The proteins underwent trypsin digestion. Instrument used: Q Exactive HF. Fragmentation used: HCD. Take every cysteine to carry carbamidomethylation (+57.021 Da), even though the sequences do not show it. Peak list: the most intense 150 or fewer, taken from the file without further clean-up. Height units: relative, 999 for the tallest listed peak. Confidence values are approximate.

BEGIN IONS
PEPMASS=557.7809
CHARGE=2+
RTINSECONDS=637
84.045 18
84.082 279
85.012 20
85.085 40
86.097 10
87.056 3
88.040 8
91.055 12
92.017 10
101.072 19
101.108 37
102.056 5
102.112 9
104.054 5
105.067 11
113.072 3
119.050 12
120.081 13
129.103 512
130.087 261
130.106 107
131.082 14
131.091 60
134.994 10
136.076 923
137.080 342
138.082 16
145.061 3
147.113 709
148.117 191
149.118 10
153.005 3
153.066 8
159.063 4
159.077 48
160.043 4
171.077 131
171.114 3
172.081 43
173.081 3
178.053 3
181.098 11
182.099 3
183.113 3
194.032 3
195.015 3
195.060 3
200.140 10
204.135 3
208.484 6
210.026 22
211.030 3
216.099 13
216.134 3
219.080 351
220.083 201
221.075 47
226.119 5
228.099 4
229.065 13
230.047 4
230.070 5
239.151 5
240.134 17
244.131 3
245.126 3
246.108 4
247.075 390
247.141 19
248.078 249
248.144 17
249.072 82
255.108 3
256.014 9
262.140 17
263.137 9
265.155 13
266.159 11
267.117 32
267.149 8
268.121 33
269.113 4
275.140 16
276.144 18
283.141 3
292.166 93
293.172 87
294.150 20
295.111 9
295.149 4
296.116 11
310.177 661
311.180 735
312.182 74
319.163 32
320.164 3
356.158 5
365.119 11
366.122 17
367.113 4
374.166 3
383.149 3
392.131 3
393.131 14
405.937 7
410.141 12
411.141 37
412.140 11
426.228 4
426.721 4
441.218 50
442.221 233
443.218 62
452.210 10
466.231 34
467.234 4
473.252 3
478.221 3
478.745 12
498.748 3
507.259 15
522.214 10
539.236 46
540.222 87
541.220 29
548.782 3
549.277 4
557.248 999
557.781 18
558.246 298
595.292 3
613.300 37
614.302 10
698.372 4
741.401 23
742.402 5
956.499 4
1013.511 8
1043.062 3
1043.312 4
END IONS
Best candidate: TGSQKFFGDK (confidence 99%)
Formula: C50H75N13O16
Monoisotopic mass: 1113.5455 Da
Precursor error: +1.6 ppm
Cleavages seen: 9 of 9
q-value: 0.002
Cleavage: one end was not made by the enzyme
Order not shown by the fragments: none
Fragment matches: 147.113 -> y1; 262.140 -> y2; 319.163 -> y3; 466.231 -> y4; 613.300 -> y5; 741.401 -> y6; 478.745 -> y8^2+; 1013.511 -> y9; 507.259 -> y9^2+; 159.077 -> b2; 246.108 -> b3; 374.166 -> b4; 129.103 -> y1-18; 130.087 -> y1-17; 244.131 -> y2-18; 595.292 -> y5-18; 426.228 -> y7-18^2+; 426.721 -> y7-17^2+; 498.748 -> y9-17^2+; 228.099 -> b3-18; 356.158 -> b4-18; 131.082 -> a2; 557.781 -> prec^2+; 84.045 -> Q-17 immonium; 84.082 -> K-17 immonium; 88.040 -> D immonium; 101.072 -> Q immonium; 101.108 -> K immonium; 120.081 -> F immonium; 85.085 -> K-17 immonium isotope; 102.112 -> K immonium isotope; 130.106 -> y1-18 isotope; 131.091 -> y1-17 isotope; 148.117 -> y1 isotope; 149.118 -> y1 2nd isotope; 320.164 -> y3 isotope; 467.234 -> y4 isotope; 614.302 -> y5 isotope; 742.402 -> y6 isotope